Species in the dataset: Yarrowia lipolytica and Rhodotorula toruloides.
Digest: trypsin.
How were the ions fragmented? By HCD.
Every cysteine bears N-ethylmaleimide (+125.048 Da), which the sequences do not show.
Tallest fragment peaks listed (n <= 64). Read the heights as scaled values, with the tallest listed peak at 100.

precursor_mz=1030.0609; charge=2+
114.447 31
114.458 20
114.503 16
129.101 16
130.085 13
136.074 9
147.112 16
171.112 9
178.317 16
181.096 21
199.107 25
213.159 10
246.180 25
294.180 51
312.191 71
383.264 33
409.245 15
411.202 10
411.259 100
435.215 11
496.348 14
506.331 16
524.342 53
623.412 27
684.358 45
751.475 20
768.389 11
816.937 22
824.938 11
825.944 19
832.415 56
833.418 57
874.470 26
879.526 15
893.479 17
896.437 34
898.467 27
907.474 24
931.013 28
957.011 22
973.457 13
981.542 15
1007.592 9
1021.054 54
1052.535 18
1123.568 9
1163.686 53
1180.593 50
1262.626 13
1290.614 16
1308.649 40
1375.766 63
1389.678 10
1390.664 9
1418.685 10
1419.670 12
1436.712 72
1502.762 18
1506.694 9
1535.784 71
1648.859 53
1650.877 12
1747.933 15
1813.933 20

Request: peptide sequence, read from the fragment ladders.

Precursor: m/z 1030.0609; charge: 2+; neutral mass: 2058.107 Da.

y fragments, read from the C-terminus, starting with one water and one proton (19.018):
y1 147.112: +128.094 = K
y2 246.180: +99.068 = V
y3 409.245: +163.065 = Y
y ion 684.358: +275.113 = possibly F + Q, or K + M(+15.99), or M(+15.99) + Q
y ion 896.437: +212.079 = possibly D + P
y ion 1052.535: +156.098 = R
y ion 1123.568: +71.033 = A
y ion 1180.593: +57.025 = G
y ion 1308.649: +128.056 = Q
y ion 1436.712: +128.063 = Q
y ion 1535.784: +99.072 = V
y ion 1648.859: +113.075 = L/I
y ion 1747.933: +99.074 = V
Gap from the last y ion to MH+: 311.18 = residues left unassigned

The b-ion series, read from the N-terminus, with a start of 1.007 (one proton):
b2 199.107: +198.100 = possibly P + T
b3 312.191: +113.084 = L/I
b4 411.259: +99.068 = V
b5 524.342: +113.083 = L/I
b6 623.412: +99.070 = V
b7 751.475: +128.063 = Q
b8 879.526: +128.051 = Q
b ion 1007.592: +128.066 = possibly Q, or A + G
b ion 1163.686: +156.094 = R
b ion 1375.766: +212.080 = possibly D + P
b ion 1650.877: +275.111 = possibly F + Q, or K + M(+15.99), or M(+15.99) + Q
b ion 1813.933: +163.056 = Y
The last b ion falls 227.17 short of MH+ minus water, which corresponds to possibly K + V

So far the sequence reads [gap 198.100]LVLVQQGAR[gap 212.080][gap 275.111]YVK, with masses in place of the unread parts. Any L could be I.

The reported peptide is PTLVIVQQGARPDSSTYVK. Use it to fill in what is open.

198.100: PT, 198.100 by calculation
212.080: PD, 212.080 by calculation
275.111: SST, 275.112 by calculation
Peptide mass: 2058.111 Da (calculated).

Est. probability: 99%
Fragment assignments: {"y1-H2O": 129.101, "y1-NH3": 130.085, "Y immonium": 136.074, "y1": 147.112, "a2": 171.112, "b2-H2O": 181.096, "b2": 199.107, "internal LV": 213.159, "y2": 246.180, "b3-H2O": 294.180, "b3": 312.191, "a4": 383.264, "y3": 409.245, "b4": 411.259, "a5": 496.348, "b5-H2O": 506.331, "b5": 524.342, "b6": 623.412, "y6": 684.358, "b7": 751.475, "y14^2": 768.389, "b16-H2O^2": 816.937, "y15^2": 824.938, "b16^2": 825.944, "y16^2": 874.470, "b8": 879.526, "y8": 896.437, "b17-H2O^2": 898.467, "b17^2": 907.474, "y17^2": 931.013, "b18^2": 957.011, "y18^2": 981.542, "b10": 1007.592, "precursor-H2O^2": 1021.054, "y9": 1052.535, "y10": 1123.568, "b11": 1163.686, "y11": 1180.593, "y12": 1308.649, "b13": 1375.766, "y13-H2O": 1418.685, "y13-NH3": 1419.670, "y13": 1436.712, "y14": 1535.784, "y15": 1648.859, "b16": 1650.877, "y16": 1747.933, "b17": 1813.933}